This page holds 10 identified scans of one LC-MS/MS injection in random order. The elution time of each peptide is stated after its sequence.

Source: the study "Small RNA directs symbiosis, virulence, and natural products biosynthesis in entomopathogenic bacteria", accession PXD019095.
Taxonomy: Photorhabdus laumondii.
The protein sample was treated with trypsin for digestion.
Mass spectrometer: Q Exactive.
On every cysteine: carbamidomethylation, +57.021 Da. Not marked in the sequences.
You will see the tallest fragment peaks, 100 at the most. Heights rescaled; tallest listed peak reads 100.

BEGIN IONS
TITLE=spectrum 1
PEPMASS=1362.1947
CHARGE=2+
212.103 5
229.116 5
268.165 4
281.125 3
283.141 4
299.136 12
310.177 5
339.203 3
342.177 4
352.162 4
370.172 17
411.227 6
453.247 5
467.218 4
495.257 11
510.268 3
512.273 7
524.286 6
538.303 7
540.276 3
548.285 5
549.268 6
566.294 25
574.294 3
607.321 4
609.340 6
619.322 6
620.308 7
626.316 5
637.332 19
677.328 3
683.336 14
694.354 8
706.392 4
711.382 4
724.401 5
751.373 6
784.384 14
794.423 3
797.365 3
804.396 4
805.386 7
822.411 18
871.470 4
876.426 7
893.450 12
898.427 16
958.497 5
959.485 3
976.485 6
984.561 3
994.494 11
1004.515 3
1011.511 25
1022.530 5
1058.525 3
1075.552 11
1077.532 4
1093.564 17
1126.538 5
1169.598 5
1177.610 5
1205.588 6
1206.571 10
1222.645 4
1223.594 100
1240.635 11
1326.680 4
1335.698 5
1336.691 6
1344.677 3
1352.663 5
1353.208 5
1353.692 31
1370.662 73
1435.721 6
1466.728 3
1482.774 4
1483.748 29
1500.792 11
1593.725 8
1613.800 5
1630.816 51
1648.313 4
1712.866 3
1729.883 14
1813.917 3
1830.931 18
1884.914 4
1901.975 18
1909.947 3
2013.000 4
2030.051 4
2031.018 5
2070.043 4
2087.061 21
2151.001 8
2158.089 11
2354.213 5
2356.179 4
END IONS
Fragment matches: 310.18 = y2, 411.23 = y3, 512.27 = y4, 626.32 = y5, 683.34 = y6, 784.38 = y7, 898.43 = y8, 1011.51 = y9, 1126.54 = y10, 1223.59 = y11, 1370.66 = y12, 1483.75 = y13, 1630.82 = y14, 1729.88 = y15, 1830.93 = y16, 1901.98 = y17, 2087.06 = y19, 2158.09 = y20, 2354.21 = y22, 1177.61 = y22^2+, 1326.68 = y25^2+, 283.14 = b3, 370.17 = b4, 566.29 = b6, 637.33 = b7, 694.35 = b8, 822.41 = b9, 893.45 = b10, 994.49 = b11, 1093.56 = b12, 1240.64 = b13, 1500.79 = b15, 1712.87 = b17, 1205.59 = y11-18, 1206.57 = y11-17, 1352.66 = y12-18, 1466.73 = y13-17, 1613.80 = y14-17, 1813.92 = y16-17, 2013.00 = y18-17, 352.16 = b4-18, 548.29 = b6-18, 549.27 = b6-17, 619.32 = b7-18, 620.31 = b7-17, 677.33 = b8-17, 804.40 = b9-18, 805.39 = b9-17, 876.43 = b10-17, 976.49 = b11-18, 1075.55 = b12-18, 1335.70 = b14-18, 1336.69 = b14-17, 1482.77 = b15-18, 342.18 = a4, 538.30 = a6, 609.34 = a7, 794.42 = a9, 212.10 = internal-PN, 229.12 = internal-DL, 268.17 = internal-PVA, 281.13 = internal-PNS-18, 299.14 = internal-PNS, 453.25 = internal-PVAGQ, 495.26 = internal-PNSPV, 524.29 = internal-PVAGQA
Peptide candidates:
  APNSPVAGQATVFIFPDLNTGNTTYK - near certain, 99%
Retention time: 67.2 min

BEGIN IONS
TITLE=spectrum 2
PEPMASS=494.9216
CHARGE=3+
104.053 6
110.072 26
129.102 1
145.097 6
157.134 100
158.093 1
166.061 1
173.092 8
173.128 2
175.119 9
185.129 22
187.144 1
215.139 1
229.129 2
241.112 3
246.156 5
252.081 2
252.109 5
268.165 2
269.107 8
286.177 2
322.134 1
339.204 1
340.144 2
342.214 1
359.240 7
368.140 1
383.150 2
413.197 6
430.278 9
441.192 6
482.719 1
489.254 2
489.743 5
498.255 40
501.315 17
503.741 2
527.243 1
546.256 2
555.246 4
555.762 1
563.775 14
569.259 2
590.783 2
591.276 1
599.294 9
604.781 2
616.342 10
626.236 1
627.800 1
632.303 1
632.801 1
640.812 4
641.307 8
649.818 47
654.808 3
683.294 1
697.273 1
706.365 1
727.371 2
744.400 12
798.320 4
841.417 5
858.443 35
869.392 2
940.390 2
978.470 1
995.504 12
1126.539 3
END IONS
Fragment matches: 175.12 = y1, 246.16 = y2, 359.24 = y3, 430.28 = y4, 501.32 = y5, 616.34 = y6, 744.40 = y7, 858.44 = y8, 995.50 = y9, 498.26 = y9^2+, 1126.54 = y10, 563.78 = y10^2+, 599.29 = y11^2+, 649.82 = y12^2+, 706.37 = y13^2+, 185.13 = b2, 286.18 = b3, 527.24 = b10^2+, 158.09 = y1-17, 229.13 = y2-17, 342.21 = y3-17, 727.37 = y7-17, 841.42 = y8-17, 978.47 = y9-17, 489.74 = y9-17^2+, 590.78 = y11-17^2+, 640.81 = y12-18^2+, 641.31 = y12-17^2+, 268.17 = b3-18, 339.20 = b4-18, 482.72 = b9-18^2+, 157.13 = a2, 145.10 = internal-TA-28, 173.09 = internal-TA, 187.14 = internal-IT-28, 215.14 = internal-IT, 241.11 = internal-MH-28, 252.11 = internal-HN, 269.11 = internal-MH, 340.14 = internal-AMH, 383.15 = internal-MHN, 441.19 = internal-TAMH, 104.05 = imm M, 110.07 = imm H, 591.28 = y11-17^2+ iso1
Peptide candidates:
  AITAMHNQDAALAR - near certain, 99%
Retention time: 19.9 min

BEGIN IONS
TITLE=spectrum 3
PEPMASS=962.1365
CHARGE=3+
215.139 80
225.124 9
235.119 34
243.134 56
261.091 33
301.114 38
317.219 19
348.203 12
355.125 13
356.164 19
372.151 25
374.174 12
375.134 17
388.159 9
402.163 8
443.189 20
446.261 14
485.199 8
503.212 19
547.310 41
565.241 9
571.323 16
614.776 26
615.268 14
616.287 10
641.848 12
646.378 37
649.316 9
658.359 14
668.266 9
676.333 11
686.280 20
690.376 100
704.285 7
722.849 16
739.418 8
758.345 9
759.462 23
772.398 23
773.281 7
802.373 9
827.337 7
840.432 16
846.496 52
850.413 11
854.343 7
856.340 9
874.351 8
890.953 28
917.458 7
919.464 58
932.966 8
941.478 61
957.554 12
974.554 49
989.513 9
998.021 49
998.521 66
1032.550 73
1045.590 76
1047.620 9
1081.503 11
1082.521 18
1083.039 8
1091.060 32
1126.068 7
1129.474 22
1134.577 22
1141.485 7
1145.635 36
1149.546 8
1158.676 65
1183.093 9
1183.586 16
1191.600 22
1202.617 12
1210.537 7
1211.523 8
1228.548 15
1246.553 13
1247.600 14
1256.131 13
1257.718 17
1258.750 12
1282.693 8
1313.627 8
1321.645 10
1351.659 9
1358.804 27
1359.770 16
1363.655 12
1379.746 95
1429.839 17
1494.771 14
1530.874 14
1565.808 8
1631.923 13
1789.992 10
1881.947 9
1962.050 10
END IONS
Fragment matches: 571.32 = y5, 658.36 = y6, 772.40 = y7, 919.46 = y8, 1032.55 = y9, 1145.64 = y10, 1282.69 = y11, 641.85 = y11^2+, 1379.75 = y12, 690.38 = y12^2+, 1494.77 = y13, 1565.81 = y14, 840.43 = y15^2+, 890.95 = y16^2+, 1881.95 = y17, 941.48 = y17^2+, 998.02 = y18^2+, 1091.06 = y19^2+, 1134.58 = y20^2+, 1191.60 = y21^2+, 1256.13 = y22^2+, 1321.65 = y23^2+, 243.13 = b2, 374.17 = b3, 503.21 = b4, 932.97 = y17-17^2+, 989.51 = y18-17^2+, 1126.07 = y20-17^2+, 1183.09 = y21-17^2+, 1247.60 = y22-17^2+, 225.12 = b2-18, 356.16 = b3-18, 686.28 = b6-18, 215.14 = a2, 235.12 = internal-PH, 261.09 = internal-ME, 301.11 = internal-NAD, 348.20 = internal-PHI, 375.13 = internal-MEN, 388.16 = internal-NSW, 402.16 = internal-TNAD, 998.52 = y18^2+ iso1, 1183.59 = y21-17^2+ iso1
Peptide candidates:
  EIMENSWLTTNADPHIIFNSPIADR - near certain, 99%
Retention time: 65.2 min

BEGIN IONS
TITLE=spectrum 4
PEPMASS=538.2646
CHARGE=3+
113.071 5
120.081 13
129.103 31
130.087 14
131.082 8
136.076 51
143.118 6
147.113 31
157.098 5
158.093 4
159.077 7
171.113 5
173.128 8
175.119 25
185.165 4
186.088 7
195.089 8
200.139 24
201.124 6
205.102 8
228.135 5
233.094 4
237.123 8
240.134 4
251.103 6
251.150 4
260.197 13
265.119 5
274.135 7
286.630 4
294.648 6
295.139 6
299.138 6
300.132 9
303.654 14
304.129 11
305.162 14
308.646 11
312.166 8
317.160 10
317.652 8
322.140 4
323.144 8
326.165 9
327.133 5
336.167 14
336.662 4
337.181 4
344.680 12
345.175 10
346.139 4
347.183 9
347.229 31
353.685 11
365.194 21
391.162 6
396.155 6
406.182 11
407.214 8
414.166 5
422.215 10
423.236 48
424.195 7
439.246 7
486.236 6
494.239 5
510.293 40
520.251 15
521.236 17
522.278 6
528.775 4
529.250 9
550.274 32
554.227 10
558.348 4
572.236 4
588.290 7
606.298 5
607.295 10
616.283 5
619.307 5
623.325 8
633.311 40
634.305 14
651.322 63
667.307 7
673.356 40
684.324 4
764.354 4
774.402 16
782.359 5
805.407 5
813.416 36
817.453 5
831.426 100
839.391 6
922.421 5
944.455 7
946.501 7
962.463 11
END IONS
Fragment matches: 147.11 = y1, 260.20 = y2, 347.23 = y3, 510.29 = y4, 673.36 = y5, 337.18 = y5^2+, 774.40 = y6, 831.43 = y7, 962.46 = y8, 228.14 = b2, 365.19 = b3, 422.22 = b4, 550.27 = b5, 651.32 = b6, 326.17 = b6^2+, 782.36 = b7, 839.39 = b8, 129.10 = y1-18, 130.09 = y1-17, 813.42 = y7-18, 407.21 = y7-18^2+, 944.46 = y8-18, 616.28 = y11-17^2+, 684.32 = y12-18^2+, 347.18 = b3-18, 633.31 = b6-18, 317.16 = b6-18^2+, 317.65 = b6-17^2+, 764.35 = b7-18, 922.42 = b9-18, 200.14 = a2, 522.28 = a5, 623.33 = a6, 131.08 = internal-GT-28, 158.09 = internal-GQ-28, 159.08 = internal-GT, 173.13 = internal-SI-28, 186.09 = internal-GQ, 195.09 = internal-HG, 201.12 = internal-SI, 205.10 = internal-TM-28, 233.09 = internal-TM, 237.12 = internal-TY-28, 251.10 = internal-YS, 251.15 = internal-IH, 265.12 = internal-TY, 299.14 = internal-YY-28, 304.13 = internal-GTY-18, 322.14 = internal-GTY, 323.14 = internal-HGQ, 327.13 = internal-YY, 391.16 = internal-TMGT, 396.16 = internal-YYS-18, 414.17 = internal-YYS, 424.20 = internal-HGQT, 136.08 = imm Y, 634.31 = b6-18 iso1
Peptide candidates:
  NIHGQTMGTYYSIK - near certain, 99%
Retention time: 25.9 min

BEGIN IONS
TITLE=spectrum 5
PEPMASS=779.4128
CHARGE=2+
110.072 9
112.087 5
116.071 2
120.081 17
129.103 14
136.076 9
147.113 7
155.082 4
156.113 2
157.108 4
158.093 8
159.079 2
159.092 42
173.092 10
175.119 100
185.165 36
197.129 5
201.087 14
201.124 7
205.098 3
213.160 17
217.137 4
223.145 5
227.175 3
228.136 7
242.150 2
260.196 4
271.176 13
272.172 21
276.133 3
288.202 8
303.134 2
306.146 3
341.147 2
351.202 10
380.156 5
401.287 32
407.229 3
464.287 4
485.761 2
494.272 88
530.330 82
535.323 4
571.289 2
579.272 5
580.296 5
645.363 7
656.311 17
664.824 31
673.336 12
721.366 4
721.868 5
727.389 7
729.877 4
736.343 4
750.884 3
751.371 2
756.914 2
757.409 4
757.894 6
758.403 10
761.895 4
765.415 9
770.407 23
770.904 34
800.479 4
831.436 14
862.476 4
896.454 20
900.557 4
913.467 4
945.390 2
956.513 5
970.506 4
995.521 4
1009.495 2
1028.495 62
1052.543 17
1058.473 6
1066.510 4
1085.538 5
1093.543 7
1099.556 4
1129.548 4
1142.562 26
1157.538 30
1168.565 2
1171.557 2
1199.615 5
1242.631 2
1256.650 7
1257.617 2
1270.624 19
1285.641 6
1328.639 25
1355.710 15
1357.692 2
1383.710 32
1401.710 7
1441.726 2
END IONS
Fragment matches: 175.12 = y1, 288.20 = y2, 401.29 = y3, 530.33 = y4, 645.36 = y5, 831.44 = y6, 494.27 = y7^2+, 580.30 = y9^2+, 673.34 = y10^2+, 729.88 = y11^2+, 213.16 = b2, 571.29 = b5, 727.39 = b6, 913.47 = b7, 1028.50 = b8, 1157.54 = b9, 579.27 = b9^2+, 1270.62 = b10, 1383.71 = b11, 157.11 = y1-18, 158.09 = y1-17, 271.18 = y2-17, 970.51 = y7-17, 485.76 = y7-17^2+, 1085.54 = y8-17, 1142.56 = y9-17, 1328.64 = y10-17, 664.82 = y10-17^2+, 1441.73 = y11-17, 721.37 = y11-17^2+, 185.17 = a2, 1129.55 = a9, 1242.63 = a10, 1355.71 = a11, 770.41 = parent-18^2+, 770.90 = parent-17^2+, 227.18 = internal-LL, 112.09 = imm R-17, 159.09 = imm W, 721.87 = y11-17^2+ iso1
Peptide candidates:
  VLWGDRWDELLR - near certain, 99%
Retention time: 60.7 min

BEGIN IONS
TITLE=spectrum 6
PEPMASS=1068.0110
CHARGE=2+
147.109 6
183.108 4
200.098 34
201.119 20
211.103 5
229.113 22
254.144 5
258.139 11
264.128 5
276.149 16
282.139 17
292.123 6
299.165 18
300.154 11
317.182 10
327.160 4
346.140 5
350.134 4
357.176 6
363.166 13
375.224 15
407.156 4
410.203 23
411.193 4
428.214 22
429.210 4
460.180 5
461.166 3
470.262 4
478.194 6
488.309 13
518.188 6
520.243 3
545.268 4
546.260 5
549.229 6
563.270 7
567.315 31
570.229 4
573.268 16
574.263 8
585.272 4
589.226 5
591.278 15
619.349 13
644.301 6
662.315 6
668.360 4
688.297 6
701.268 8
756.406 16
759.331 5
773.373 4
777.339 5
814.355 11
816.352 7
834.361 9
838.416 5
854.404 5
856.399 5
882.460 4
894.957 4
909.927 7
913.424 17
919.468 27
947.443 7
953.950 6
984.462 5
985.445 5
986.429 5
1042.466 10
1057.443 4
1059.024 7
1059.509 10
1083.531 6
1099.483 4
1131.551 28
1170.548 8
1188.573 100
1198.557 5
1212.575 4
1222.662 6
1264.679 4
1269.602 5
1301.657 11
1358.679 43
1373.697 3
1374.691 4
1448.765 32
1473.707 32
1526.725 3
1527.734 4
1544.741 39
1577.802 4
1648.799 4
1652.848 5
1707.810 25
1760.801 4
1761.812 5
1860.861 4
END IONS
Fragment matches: 375.22 = y3, 488.31 = y4, 619.35 = y5, 756.41 = y6, 919.47 = y7, 1131.55 = y9, 1188.57 = y10, 1301.66 = y11, 1358.68 = y12, 1473.71 = y13, 1544.74 = y14, 1707.81 = y15, 854.40 = y15^2+, 953.95 = y17^2+, 300.15 = b3, 428.21 = b4, 591.28 = b5, 662.32 = b6, 777.34 = b7, 834.36 = b8, 947.44 = b9, 1760.80 = b16, 1170.55 = y10-18, 1526.73 = y14-18, 1527.73 = y14-17, 909.93 = y16-17^2+, 410.20 = b4-18, 411.19 = b4-17, 573.27 = b5-18, 644.30 = b6-18, 759.33 = b7-18, 816.35 = b8-18, 1059.51 = parent-17^2+, 350.13 = internal-YAD, 363.17 = internal-AQY, 407.16 = internal-YADG, 478.19 = internal-QYAD, 429.21 = b4 iso1, 574.26 = b5-18 iso1, 1761.81 = b16 iso1
Peptide candidates:
  EVAQYADGIGPDYHMLVEK - near certain, 99%
Further peaks fit a co-eluting peptide: AVGEMAEPSPVSEALTPPPEK [z=2] - 357.18 = b4, 470.26 = y4, 567.32 = y5, 668.36 = y6, 688.30 = b7, 1264.68 = y12, 1448.77 = y14, 1577.80 = y15
Retention time: 44.3 min

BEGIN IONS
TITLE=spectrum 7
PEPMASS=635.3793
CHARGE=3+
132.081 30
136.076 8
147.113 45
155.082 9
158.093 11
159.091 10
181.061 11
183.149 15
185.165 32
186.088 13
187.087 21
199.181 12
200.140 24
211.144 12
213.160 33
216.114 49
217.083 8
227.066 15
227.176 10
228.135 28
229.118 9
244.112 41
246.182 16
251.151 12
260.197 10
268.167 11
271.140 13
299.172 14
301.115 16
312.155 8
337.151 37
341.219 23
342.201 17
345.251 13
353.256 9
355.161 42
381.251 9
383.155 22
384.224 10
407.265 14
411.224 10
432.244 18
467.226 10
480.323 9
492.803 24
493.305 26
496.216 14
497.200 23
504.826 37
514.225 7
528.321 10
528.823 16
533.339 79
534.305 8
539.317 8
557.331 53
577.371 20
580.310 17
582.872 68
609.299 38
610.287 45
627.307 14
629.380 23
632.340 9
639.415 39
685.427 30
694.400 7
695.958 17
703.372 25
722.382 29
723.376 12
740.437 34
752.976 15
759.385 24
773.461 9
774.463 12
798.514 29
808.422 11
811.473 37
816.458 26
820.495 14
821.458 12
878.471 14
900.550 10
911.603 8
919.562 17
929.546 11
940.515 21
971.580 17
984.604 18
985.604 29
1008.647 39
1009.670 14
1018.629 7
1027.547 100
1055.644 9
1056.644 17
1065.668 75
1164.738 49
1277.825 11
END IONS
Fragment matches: 147.11 = y1, 246.18 = y2, 345.25 = y3, 557.33 = y5, 685.43 = y6, 798.51 = y7, 911.60 = y8, 1008.65 = y9, 504.83 = y9^2+, 1065.67 = y10, 533.34 = y10^2+, 1164.74 = y11, 582.87 = y11^2+, 1277.83 = y12, 639.42 = y12^2+, 695.96 = y13^2+, 752.98 = y14^2+, 301.12 = b3, 514.23 = b5, 627.31 = b6, 539.32 = y5-18, 227.07 = b2-17, 383.16 = b4-17, 496.22 = b5-18, 497.20 = b5-17, 609.30 = b6-18, 610.29 = b6-17, 722.38 = b7-18, 723.38 = b7-17, 821.46 = b8-18, 878.47 = b9-18, 629.38 = parent-18^3+, 155.08 = internal-GP, 183.15 = internal-PL-28, 185.17 = internal-IV-28, 199.18 = internal-LI-28, 200.14 = internal-NL-28, 211.14 = internal-PL, 213.16 = internal-IV, 227.18 = internal-LI, 228.14 = internal-NL, 268.17 = internal-GPL, 271.14 = internal-GVN, 312.16 = internal-PDV, 341.22 = internal-NLI, 381.25 = internal-GPLL, 384.22 = internal-GVNL, 411.22 = internal-PDVV
Peptide candidates:
  QDGVNLIVGPLLKPDVVK - near certain, 99%
Retention time: 60.3 min

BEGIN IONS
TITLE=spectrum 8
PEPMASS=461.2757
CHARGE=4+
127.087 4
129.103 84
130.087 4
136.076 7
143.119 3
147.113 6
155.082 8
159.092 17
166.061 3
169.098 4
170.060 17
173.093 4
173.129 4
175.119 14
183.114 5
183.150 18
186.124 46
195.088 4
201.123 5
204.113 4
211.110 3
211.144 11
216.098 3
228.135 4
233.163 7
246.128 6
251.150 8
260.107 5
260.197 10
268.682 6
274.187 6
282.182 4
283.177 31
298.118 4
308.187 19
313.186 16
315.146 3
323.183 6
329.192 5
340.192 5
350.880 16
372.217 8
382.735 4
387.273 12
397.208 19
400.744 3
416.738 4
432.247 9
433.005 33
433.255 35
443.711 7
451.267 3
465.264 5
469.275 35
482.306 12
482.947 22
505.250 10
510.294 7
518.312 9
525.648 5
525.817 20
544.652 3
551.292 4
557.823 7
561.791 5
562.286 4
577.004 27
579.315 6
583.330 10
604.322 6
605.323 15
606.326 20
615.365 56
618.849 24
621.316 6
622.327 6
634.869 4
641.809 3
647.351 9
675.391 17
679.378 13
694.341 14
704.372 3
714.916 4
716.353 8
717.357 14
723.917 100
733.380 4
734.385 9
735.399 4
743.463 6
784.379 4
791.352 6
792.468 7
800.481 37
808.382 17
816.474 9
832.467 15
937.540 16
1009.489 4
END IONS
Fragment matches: 175.12 = y1, 274.19 = y2, 387.27 = y3, 518.31 = y4, 615.37 = y5, 308.19 = y5^2+, 743.46 = y6, 800.48 = y7, 400.74 = y7^2+, 937.54 = y8, 469.28 = y8^2+, 313.19 = y8^3+, 525.82 = y9^2+, 350.88 = y9^3+, 583.33 = y10^2+, 618.85 = y11^2+, 675.39 = y12^2+, 723.92 = y13^2+, 482.95 = y13^3+, 525.65 = y14^3+, 816.47 = y15^2+, 544.65 = y15^3+, 577.00 = y16^3+, 433.01 = y16^4+, 211.14 = b2, 792.47 = b8, 714.92 = y13-18^2+, 183.15 = a2, 127.09 = internal-PG-28, 155.08 = internal-PG, 186.12 = internal-GK, 195.09 = internal-HG, 251.15 = internal-IH, 282.18 = internal-PLA, 283.18 = internal-PGK, 323.18 = internal-HGK, 397.21 = internal-PLAD, 510.29 = internal-PLADI, 647.35 = internal-PLADIH, 433.26 = y16^4+ iso1
Peptide candidates:
  LPGKPLADIHGKPMIVR - near certain, 99%
Further peaks fit a co-eluting peptide: LNDFGDLK [z=2] - 147.11 = y1, 228.14 = b2, 260.20 = y2, 432.25 = y4, 579.32 = y5, 694.34 = y6, 808.38 = y7
Retention time: 28.6 min

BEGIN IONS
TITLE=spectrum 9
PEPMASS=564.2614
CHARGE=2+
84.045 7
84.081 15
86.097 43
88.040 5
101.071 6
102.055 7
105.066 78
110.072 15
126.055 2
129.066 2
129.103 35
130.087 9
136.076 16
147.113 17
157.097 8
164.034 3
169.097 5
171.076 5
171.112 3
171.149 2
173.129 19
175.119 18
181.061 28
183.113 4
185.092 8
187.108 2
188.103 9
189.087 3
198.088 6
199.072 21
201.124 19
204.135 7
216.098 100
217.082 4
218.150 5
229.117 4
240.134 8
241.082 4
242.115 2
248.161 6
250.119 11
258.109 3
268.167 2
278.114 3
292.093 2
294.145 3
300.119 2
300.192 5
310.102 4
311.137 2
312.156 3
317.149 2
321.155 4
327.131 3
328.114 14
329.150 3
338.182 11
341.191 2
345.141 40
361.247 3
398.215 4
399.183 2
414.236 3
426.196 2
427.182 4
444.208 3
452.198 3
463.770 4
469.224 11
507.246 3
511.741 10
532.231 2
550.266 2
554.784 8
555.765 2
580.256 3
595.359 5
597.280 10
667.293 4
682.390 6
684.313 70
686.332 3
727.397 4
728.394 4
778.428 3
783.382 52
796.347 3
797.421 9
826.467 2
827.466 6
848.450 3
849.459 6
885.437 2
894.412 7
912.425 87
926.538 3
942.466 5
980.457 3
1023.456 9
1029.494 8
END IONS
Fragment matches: 175.12 = y1, 338.18 = y2, 469.22 = y3, 597.28 = y4, 684.31 = y5, 783.38 = y6, 912.43 = y7, 216.10 = b2, 345.14 = b3, 444.21 = b4, 321.16 = y2-17, 452.20 = y3-17, 580.26 = y4-17, 667.29 = y5-17, 894.41 = y7-18, 1023.46 = y8-17, 511.74 = y8-18^2+, 198.09 = b2-18, 199.07 = b2-17, 327.13 = b3-18, 328.11 = b3-17, 426.20 = b4-18, 427.18 = b4-17, 188.10 = a2, 317.15 = a3, 169.10 = internal-VS-18, 187.11 = internal-VS, 201.12 = internal-EV-28, 229.12 = internal-EV, 258.11 = internal-QE, 84.05 = imm E-18, 101.07 = imm Q, 102.06 = imm E, 136.08 = imm Y
Peptide candidates:
  SQEVSQMYR - near certain, 99%
Retention time: 17.7 min

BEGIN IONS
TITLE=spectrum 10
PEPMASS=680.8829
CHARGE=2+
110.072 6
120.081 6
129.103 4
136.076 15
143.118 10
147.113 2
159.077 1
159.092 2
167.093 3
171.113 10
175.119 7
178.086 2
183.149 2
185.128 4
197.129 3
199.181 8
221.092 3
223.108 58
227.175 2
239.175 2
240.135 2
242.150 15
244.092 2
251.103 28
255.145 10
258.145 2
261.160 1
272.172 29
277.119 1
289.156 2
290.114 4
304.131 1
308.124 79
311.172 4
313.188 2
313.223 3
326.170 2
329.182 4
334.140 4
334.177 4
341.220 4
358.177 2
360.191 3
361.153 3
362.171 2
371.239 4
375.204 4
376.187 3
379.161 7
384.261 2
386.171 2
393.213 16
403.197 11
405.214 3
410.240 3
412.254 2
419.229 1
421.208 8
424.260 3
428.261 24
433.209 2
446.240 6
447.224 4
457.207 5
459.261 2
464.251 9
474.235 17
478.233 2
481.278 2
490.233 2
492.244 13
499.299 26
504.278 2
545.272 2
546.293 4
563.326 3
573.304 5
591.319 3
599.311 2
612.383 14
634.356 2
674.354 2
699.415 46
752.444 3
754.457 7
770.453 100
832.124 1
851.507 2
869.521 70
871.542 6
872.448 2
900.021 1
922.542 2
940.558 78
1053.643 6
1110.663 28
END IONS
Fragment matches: 175.12 = y1, 272.17 = y2, 371.24 = y3, 428.26 = y4, 499.30 = y5, 612.38 = y6, 699.42 = y7, 770.45 = y8, 869.52 = y9, 940.56 = y10, 1053.64 = y11, 1110.66 = y12, 251.10 = b2, 308.12 = b3, 421.21 = b4, 492.24 = b5, 591.32 = b6, 255.15 = y2-17, 752.44 = y8-18, 851.51 = y9-18, 922.54 = y10-18, 290.11 = b3-18, 403.20 = b4-18, 474.24 = b5-18, 573.30 = b6-18, 223.11 = a2, 393.21 = a4, 464.25 = a5, 563.33 = a6, 143.12 = internal-GL-28, 159.08 = internal-AS, 171.11 = internal-GL, 185.13 = internal-LA, 197.13 = internal-VP, 221.09 = internal-YG, 240.14 = internal-VAS-18, 242.15 = internal-GLA, 258.15 = internal-VAS, 329.18 = internal-AVAS, 334.18 = internal-YGL, 341.22 = internal-GLAV, 405.21 = internal-YGLA, 136.08 = imm Y
Peptide candidates:
  SYGLAVASLAGVPR - near certain, 99%
Retention time: 51.1 min